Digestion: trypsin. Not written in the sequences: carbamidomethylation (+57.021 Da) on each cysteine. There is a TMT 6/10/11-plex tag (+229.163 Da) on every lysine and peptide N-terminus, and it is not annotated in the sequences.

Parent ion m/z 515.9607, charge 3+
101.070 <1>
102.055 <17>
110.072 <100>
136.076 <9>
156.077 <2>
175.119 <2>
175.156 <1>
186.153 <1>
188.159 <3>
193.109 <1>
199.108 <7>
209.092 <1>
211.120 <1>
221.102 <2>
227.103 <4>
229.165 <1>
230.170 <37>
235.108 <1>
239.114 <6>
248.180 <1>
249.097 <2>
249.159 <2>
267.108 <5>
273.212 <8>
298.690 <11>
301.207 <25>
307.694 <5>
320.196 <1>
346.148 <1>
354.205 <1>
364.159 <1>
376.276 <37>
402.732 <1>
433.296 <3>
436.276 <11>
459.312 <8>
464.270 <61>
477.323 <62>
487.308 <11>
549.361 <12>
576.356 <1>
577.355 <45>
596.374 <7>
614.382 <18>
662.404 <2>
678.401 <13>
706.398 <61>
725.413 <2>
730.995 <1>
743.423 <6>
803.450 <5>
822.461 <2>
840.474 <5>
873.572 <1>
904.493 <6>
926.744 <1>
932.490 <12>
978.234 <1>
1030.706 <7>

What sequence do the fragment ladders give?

A neutral mass of 1544.860 Da follows from the precursor at m/z 515.9607 with charge 3+.

y series, C-terminal end first, starting from the mass of water plus a proton (19.018):
y1 376.276: +357.258 = K(+229.16)
y2 477.323: +101.047 = T
y3 614.382: +137.059 = H
y4 743.423: +129.041 = E
y5 840.474: +97.051 = P
The last y ion falls 705.39 short of MH+, which corresponds to an unread stretch

Series: b; read from: N-terminus; start: a proton (1.007):
b1 301.207: +300.200 = A with the terminal +229.16
b2 464.270: +163.063 = Y
b3 577.355: +113.085 = L/I
b4 706.398: +129.043 = E
b5 803.450: +97.052 = P
b6 932.490: +129.040 = E
Delta mass, final b ion to full peptide (MH+ minus water): 595.37 = an unread stretch

The match is AYLEPEHTK (calculated mass 1544.860 Da). The mass differences alone cannot distinguish L from I.

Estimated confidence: 0.99
Interpreted peaks: 110.072 [imm H], 477.323 [y2], 706.398 [b4], 464.270 [b2], 577.355 [b3], 230.170 [tag ion], 376.276 [y1], 301.207 [b1], 614.382 [y3], 102.055 [imm E], 678.401 [a4], 932.490 [b6], 549.361 [a3], 436.276 [a2], 298.690 [y3-H2O++], 136.076 [imm Y], 273.212 [a1], 459.312 [y2-H2O], 199.108 [internal EP-CO], 596.374 [y3-H2O], 904.493 [a6], 743.423 [y4], 239.114 [internal HT], 267.108 [internal EH], 840.474 [y5], 307.694 [y3++], 803.450 [b5], 227.103 [internal EP], 822.461 [y5-H2O], 249.097 [internal EH-H2O], 725.413 [y4-H2O], 221.102 [internal HT-H2O], 209.092 [internal EP-H2O], 364.159 [internal PEH], 211.120 [internal HT-CO], 346.148 [internal PEH-H2O]